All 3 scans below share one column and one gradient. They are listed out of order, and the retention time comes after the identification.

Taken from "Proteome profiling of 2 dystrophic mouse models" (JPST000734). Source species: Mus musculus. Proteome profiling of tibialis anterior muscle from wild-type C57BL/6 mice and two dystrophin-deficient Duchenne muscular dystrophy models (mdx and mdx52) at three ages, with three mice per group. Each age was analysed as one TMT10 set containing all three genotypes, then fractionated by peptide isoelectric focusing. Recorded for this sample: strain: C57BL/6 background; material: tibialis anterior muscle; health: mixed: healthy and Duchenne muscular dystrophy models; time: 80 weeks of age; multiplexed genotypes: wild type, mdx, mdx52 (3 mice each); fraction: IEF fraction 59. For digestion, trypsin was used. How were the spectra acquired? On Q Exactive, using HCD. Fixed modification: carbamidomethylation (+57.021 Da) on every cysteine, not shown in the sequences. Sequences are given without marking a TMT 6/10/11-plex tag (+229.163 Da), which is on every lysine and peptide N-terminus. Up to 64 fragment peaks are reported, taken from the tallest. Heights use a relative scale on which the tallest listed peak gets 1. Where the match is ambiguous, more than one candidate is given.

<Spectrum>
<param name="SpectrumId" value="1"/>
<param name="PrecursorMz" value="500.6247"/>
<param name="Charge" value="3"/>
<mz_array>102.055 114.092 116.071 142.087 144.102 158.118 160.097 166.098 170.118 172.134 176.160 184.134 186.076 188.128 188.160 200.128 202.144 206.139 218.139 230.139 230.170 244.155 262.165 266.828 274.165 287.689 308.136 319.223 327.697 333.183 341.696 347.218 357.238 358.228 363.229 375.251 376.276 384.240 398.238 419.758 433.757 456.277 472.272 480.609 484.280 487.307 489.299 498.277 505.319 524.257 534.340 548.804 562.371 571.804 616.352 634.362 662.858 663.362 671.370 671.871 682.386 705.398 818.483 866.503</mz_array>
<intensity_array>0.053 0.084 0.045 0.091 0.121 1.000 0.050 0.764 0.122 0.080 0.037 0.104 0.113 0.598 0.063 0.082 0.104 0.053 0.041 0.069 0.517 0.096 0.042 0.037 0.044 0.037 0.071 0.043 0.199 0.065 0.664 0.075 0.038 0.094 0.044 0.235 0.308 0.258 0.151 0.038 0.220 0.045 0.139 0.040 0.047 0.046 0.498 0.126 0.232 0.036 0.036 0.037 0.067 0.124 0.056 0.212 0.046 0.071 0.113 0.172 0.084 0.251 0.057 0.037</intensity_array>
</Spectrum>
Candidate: IHSDLAEEK
Certainty: 0.85
Fragment annotation: 376.276 [y1]; 505.319 [y2]; 634.362 [y3]; 705.398 [y4]; 818.483 [y5]; 682.386 [b4]; 341.696 [b4++]; 398.238 [b5++]; 866.503 [b6]; 433.757 [b6++]; 498.277 [b7++]; 487.307 [y2-H2O]; 244.155 [y2-H2O++]; 616.352 [y3-H2O]; 102.055 [immonium E]; 230.170 [tag ion]
RT (min): 17.9

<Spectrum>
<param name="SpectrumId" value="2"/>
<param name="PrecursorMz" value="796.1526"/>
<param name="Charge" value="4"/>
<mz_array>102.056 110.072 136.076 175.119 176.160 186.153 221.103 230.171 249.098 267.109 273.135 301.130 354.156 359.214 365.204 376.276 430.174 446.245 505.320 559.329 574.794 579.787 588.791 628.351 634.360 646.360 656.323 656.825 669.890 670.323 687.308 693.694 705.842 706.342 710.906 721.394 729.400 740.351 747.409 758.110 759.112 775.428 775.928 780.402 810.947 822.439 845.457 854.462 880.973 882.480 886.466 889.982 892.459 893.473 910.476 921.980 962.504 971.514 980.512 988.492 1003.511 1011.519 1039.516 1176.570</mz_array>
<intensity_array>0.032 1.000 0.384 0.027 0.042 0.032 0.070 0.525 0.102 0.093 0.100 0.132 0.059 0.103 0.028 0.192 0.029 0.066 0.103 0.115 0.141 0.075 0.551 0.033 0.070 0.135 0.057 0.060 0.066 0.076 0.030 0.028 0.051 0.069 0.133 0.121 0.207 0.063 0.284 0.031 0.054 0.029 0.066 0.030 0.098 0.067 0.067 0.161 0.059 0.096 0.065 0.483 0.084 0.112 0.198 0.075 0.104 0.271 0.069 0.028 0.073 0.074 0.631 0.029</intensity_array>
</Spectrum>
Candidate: ESLSTYEHYASAEM[+15.9949]KSATSEEK
Certainty: 0.99
Fragment annotation: 376.276 [y1]; 505.320 [y2]; 634.360 [y3]; 721.394 [y4]; 822.439 [y5]; 893.473 [y6]; 980.512 [y7]; 886.466 [y12++]; 921.980 [y13++]; 1003.511 [y14++]; 359.214 [b1]; 446.245 [b2]; 559.329 [b3]; 646.360 [b4]; 747.409 [b5]; 910.476 [b6]; 1039.516 [b7]; 1176.570 [b8]; 588.791 [b8++]; 670.323 [b9++]; 705.842 [b10++]; 962.504 [y7-H2O]; 854.462 [y12-CH4SO++]; 889.982 [y13-CH4SO++]; 971.514 [y14-CH4SO++]; 628.351 [b4-H2O]; 729.400 [b5-H2O]; 892.459 [b6-H2O]; 579.787 [b8-H2O++]; 740.351 [b11-H2O++]; 882.480 [a6]; 1011.519 [a7]; 249.098 [EH-H2O internal]; 267.109 [EH internal]; 273.135 [HY-CO internal]; 301.130 [HY internal]; 430.174 [YEH internal]; 102.056 [immonium E]; 110.072 [immonium H]; 136.076 [immonium Y]; 230.171 [tag ion]; 706.342 [b10++ isotope]
RT (min): 34.9

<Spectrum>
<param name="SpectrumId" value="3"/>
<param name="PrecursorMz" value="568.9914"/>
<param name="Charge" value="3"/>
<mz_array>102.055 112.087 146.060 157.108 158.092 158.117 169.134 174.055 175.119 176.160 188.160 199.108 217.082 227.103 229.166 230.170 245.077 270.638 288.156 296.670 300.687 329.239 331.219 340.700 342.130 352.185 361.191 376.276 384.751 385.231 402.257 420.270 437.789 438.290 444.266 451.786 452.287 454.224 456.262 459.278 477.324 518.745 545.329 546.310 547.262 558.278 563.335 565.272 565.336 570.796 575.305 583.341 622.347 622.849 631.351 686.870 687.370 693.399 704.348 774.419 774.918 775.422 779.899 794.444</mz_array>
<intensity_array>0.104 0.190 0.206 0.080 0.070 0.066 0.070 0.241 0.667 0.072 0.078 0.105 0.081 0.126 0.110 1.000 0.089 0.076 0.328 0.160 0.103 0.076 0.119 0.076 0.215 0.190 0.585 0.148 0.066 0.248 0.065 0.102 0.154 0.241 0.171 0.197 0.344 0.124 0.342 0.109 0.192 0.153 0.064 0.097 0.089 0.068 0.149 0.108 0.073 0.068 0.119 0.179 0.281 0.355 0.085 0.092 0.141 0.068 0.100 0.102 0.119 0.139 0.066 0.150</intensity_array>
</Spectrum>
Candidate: VDRPVDTSETK
Certainty: 0.99
Fragment annotation: 376.276 [y1]; 477.324 [y2]; 693.399 [y4]; 794.444 [y5]; 631.351 [y9++]; 329.239 [b1]; 444.266 [b2]; 300.687 [b3++]; 456.262 [b6++]; 622.347 [y9-H2O++]; 583.341 [b3-NH3]; 340.700 [b4-NH3++]; 102.055 [immonium E]; 112.087 [immonium R-NH3]; 230.170 [tag ion]; 622.849 [y9-H2O++ isotope]
RT (min): 22.4